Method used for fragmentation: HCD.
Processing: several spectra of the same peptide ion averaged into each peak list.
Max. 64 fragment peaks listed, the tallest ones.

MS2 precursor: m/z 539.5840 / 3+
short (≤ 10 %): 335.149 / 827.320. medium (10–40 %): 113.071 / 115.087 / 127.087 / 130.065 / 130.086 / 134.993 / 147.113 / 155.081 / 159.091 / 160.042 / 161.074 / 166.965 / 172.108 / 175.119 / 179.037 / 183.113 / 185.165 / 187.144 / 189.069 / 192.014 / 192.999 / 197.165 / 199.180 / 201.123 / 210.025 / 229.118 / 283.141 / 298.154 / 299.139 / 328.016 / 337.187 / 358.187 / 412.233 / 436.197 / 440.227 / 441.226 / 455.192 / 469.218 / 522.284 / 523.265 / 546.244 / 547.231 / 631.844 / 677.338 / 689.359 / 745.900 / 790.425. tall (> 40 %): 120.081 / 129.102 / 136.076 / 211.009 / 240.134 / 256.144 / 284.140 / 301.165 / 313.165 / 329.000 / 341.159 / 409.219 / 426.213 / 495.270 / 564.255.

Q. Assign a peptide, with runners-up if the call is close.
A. YYQAADDILQTC(+57.02)R (high, 99%)

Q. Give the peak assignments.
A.
ion	m/z
y4	564.255
imm. Y	136.076
y1	175.119
y3	436.197
y5	677.338
a2	299.139
y6	790.425
y4-NH3	547.231
y4-H2O	546.244
b3	455.192
b7	827.320
y2	335.149

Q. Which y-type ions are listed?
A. y1, y2, y3, y4, y5 and y6.

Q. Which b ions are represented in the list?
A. b3 and b7.

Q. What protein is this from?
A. Phosphoethanolamine transferase EptA (eptA, P30845), residues 531 to 543.